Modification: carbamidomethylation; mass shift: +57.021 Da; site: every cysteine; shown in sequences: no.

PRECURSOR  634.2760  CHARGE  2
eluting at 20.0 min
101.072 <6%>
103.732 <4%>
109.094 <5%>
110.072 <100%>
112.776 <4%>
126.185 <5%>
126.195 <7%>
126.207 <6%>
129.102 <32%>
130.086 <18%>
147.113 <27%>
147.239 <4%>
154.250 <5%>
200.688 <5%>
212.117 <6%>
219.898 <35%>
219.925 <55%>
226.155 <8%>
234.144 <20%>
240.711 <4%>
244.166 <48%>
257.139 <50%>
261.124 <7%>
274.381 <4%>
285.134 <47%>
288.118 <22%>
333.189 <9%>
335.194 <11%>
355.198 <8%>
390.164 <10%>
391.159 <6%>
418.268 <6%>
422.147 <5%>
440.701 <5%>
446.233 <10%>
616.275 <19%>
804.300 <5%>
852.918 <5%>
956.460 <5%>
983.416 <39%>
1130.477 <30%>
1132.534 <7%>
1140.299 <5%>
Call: HFSTDSEESTK
Estimated probability: 99%
Modified residues: none | Molecular formula: C52H78N14O23 | Calculated monoisotopic mass: 1266.5364 Da | Precursor mass error: +0.8 ppm | Matched intensity: 51% | Backbone bonds with an ion: 5 of 10 | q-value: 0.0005 | From protein: Holocarboxylase synthetase, isoform C (Hcs, A0A0B4LGM5) | Residues: 582-592 | Species: Drosophila melanogaster | Measured neutral mass: 1266.537 Da | Order not shown by the fragments: S3-E7, S9-T10
Fragment ions:
147.113,y(1) +K
335.194,y(3) +ST
983.416,y(9)
1130.477,y(10) +F
285.134,b(2) +HF
804.300,b(7)
129.102,y(1)-H2O
130.086,y(1)-NH3
446.233,y(4)-H2O
257.139,a(2)
110.072,imm H

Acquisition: Source organism: Drosophila melanogaster. The sample: material: flight muscle. The digest was prepared with trypsin. Instrument used: Q Exactive HF. Fragmentation used: HCD.